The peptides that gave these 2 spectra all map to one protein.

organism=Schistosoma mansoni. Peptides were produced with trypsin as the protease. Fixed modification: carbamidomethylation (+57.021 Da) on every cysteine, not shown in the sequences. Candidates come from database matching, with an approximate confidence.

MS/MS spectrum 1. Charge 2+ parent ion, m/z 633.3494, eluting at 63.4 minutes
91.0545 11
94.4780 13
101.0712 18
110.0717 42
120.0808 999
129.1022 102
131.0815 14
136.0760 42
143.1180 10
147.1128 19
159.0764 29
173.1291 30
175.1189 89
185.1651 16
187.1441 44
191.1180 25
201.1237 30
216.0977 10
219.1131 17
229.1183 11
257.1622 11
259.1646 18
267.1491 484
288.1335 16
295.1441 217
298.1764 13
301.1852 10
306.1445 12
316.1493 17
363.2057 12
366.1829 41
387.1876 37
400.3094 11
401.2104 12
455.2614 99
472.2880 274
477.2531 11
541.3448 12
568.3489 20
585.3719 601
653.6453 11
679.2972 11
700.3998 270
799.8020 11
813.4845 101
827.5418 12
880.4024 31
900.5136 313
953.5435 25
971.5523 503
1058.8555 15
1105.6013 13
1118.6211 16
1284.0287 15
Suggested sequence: FFASLDIPTVR [confident, 99%]
Peak identities:
* 120.08 = imm(F)
* 131.08 = int. AS-CO
* 159.08 = int. AS
* 173.13 = int. SL-CO
* 175.12 = y1
* 191.12 = int. FA-CO
* 201.12 = int. SL
* 219.11 = int. FA
* 229.12 = int. LD
* 257.16 = y2-NH3
* 267.15 = a2
* 288.13 = int. FAS-H2O
* 295.14 = b2
* 298.18 = int. PTV
* 306.14 = int. FAS
* 316.15 = int. SLD
* 366.18 = b3
* 387.19 = int. ASLD
* 455.26 = y4-NH3
* 472.29 = y4
* 568.35 = y5-NH3
* 585.37 = y5
* 700.40 = y6
* 813.48 = y7
* 900.51 = y8
* 953.54 = y9-H2O
* 971.55 = y9
* 1118.62 = y10

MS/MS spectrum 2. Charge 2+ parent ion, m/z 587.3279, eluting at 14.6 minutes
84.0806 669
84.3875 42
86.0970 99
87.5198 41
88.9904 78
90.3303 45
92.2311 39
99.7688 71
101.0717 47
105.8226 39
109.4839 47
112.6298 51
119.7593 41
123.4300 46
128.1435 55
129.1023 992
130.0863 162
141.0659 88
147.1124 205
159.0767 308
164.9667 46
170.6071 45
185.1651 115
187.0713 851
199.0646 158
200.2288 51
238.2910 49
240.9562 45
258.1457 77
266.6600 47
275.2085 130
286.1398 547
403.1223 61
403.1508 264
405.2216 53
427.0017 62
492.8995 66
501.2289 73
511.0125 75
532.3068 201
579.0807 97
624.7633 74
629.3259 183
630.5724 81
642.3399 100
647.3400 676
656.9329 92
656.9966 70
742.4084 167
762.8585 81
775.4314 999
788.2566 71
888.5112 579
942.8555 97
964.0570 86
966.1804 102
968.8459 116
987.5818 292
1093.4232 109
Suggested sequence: GEVLKDEQKK [confident, 99%]
Peak identities:
* 84.08 = imm(K-NH3)
* 86.10 = imm(L/I)
* 101.07 = imm(Q)
* 129.10 = y1-H2O
* 130.09 = y1-NH3
* 147.11 = y1
* 159.08 = a2
* 187.07 = b2
* 258.15 = a3
* 275.21 = y2
* 286.14 = b3
* 501.23 = int. KDEQ
* 532.31 = y4
* 629.33 = y5-H2O
* 642.34 = b6
* 647.34 = y5
* 775.43 = y6
* 888.51 = y7
* 987.58 = y8

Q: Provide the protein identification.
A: Caprin-1 (G4VEP8).

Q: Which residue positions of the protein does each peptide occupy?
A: GEVLKDEQKK (42-51), FFASLDIPTVR (112-122).

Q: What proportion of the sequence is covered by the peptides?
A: Residue count: 21 covered of 517 total (4%).